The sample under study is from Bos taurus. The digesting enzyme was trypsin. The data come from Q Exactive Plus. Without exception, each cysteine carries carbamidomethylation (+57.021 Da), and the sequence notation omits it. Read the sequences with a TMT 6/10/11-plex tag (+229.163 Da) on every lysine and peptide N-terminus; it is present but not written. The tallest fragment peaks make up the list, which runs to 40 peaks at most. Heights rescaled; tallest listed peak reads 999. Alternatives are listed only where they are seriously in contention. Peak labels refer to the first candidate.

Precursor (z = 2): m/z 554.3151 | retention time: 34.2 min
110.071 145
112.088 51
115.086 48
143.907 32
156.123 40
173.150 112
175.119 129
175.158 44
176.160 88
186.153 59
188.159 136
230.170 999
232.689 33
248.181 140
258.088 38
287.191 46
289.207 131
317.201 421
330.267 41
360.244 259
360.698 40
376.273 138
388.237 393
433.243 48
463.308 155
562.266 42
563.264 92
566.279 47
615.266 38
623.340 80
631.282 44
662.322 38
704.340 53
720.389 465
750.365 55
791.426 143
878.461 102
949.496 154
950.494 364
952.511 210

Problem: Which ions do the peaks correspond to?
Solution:
y1 +R: 175.119
y6^2: 360.698
y7 +A: 791.426
b1 +S: 317.201
b2 +A: 388.237
b5 +GQF: 720.389
a1: 289.207
a2: 360.244
Imm-R-17: 112.088
cleaved tag: 230.170

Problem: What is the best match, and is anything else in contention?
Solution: SAGQFGRR
Confidence: 90%

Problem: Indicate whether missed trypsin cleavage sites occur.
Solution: Number missed: 1, directly after R7.

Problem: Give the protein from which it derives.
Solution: Transmembrane channel-like protein (TMC3, F1MMU8), residues 1063 to 1070.

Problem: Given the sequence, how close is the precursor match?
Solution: The theoretical m/z is 554.3147, which gives an error of +0.8 ppm.

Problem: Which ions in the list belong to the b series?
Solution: b1, b2 and b5.